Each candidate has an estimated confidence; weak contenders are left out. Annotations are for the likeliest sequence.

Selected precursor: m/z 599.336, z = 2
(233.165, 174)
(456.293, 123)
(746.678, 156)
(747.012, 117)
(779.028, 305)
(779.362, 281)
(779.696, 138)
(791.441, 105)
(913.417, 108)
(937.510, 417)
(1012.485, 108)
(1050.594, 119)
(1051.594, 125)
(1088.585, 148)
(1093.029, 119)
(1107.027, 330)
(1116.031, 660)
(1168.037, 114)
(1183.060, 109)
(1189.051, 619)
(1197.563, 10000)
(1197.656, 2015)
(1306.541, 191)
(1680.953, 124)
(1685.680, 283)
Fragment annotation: y9 at 937.510, y10 at 1050.594, b10 at 1051.594, y7-H2O at 791.441, a2 at 233.165, p at 1197.656
Rank 1: FLGAKFKTSAQ
Posterior probability: 90%
Other candidates: n/a
Calculated monoisotopic mass: 1196.6554 Da | Matched intensity: 17% | Cleavages seen: 3 of 10 | Measured neutral mass: 1196.657 Da

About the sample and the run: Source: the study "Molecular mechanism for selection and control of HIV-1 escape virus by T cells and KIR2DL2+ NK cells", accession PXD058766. The study's record names Homo sapiens and Human immunodeficiency virus 1. Sample details: strain: CD4.221-C*12:02; material: B lymphoblastoid cells; treatment: HIV-1 NL4-3 PolV472A infection; genotype: virus Pol V472A mutant; time: 3 days post infection; extract: HLA class I peptides (W6/32 immunoprecipitation); fraction: odd fraction pool. These are peptides measured without any protease digest. Data acquired on Q Exactive HF.